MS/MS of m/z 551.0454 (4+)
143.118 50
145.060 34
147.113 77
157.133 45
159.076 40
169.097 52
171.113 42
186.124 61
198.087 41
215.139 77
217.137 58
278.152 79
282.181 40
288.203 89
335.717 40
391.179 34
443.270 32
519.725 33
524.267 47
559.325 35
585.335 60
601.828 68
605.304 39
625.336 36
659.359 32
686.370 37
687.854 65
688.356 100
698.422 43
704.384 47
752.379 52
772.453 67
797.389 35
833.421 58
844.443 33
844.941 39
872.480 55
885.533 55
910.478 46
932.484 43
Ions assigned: 147.113 -> y1 +K | 278.152 -> y2 +M | 559.325 -> y5 +PAI | 772.453 -> y7 +GR | 885.533 -> y8 +I | 443.270 -> y8^2 | 601.828 -> y11^2 +TSE | 687.854 -> y13^2 +GD | 752.379 -> y14^2 +E | 844.443 -> y16^2 +AL | 686.370 -> y19^3 +ALK(cam) | 145.060 -> b2 +GS | 585.335 -> b6 | 698.422 -> b7 +L | 198.087 -> b3-18 | 282.181 -> int. PAI | 688.356 -> y13^2 isotope | 844.941 -> y16^2 isotope
Sequences that fit:
#1 GSALK(cam)ALEGDTSEIGRPAIMK (likely)

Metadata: Sample details: organism: Bdellovibrio bacteriovorus; material: cells; extract: whole cell extract; method: Q Exactive, HCD, 120 min gradient. Enzyme: trypsin. Fragmentation by HCD.